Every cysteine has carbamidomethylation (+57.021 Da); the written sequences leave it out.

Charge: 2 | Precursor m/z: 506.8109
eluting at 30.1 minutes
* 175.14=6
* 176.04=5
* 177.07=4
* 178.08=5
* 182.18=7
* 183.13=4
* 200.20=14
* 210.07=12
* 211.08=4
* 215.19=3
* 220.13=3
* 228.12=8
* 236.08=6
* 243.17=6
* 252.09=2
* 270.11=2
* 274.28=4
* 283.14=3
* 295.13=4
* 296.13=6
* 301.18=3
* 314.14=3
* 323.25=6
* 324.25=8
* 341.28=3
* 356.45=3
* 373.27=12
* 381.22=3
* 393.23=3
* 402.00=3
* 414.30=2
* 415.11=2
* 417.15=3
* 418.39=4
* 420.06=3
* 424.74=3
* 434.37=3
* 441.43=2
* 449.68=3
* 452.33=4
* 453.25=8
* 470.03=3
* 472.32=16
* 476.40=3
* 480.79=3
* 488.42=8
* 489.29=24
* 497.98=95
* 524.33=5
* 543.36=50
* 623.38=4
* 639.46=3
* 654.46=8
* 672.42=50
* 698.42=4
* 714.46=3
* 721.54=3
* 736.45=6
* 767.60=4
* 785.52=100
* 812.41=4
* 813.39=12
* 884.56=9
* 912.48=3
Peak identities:
175.14  y1
274.28  y2
373.27  y3
472.32  y4
543.36  y5
672.42  y6
785.52  y7
884.56  y8
228.12  b2
341.28  b3
654.46  y6-H2O
210.07  b2-H2O
323.25  b3-H2O
324.25  b3-NH3
452.33  b4-H2O
453.25  b4-NH3
524.33  b5-NH3
623.38  b6-NH3
200.20  a2
497.98  precursor-H2O 2+
Peptide: QVLEAVVVR
Chance of being right: 99%
Elemental formula: C45H81N13O13 | Calculated mass: 1011.6077 Da | Mass error: -0.4 ppm | Matched intensity: 69% | Bonds covered: 8 of 8 | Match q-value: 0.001 | Observed mass: 1011.607 Da

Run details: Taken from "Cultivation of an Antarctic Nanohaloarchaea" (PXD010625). The study cultivates the Antarctic nanohaloarchaeon Candidatus Nanohaloarchaeum antarcticus and shows it depends on the haloarchaeal host Halorubrum lacusprofundi. Proteomics of an enrichment co-culture rich in the nanohaloarchaeon assessed its metabolic pathways and the very large SPEARE protein. Protein from one culture was separated by gel electrophoresis into molecular-weight slices, and each slice was analysed. Cell pellet bead-beaten in RIPA buffer; proteins separated on 3-8% Tris-acetate gel, silver-stained, sliced by size range, reduced, alkylated, trypsin-digested in gel; nanoLC-MS/MS on Orbitrap Fusion Lumos. Sample details: run type: fraction series; organism: Candidatus Nanohaloarchaeum antarcticus with Halorubrum lacusprofundi (enrichment co-culture); material: cells (whole cell protein extract); extract: SDS-PAGE gel slice, in-gel trypsin digest; fraction: gel slice 175-315 kDa. The peptides result from digestion with trypsin. The mass spectrometer was Orbitrap Fusion Lumos. The fragment scans are low resolution (about ±0.5 m/z).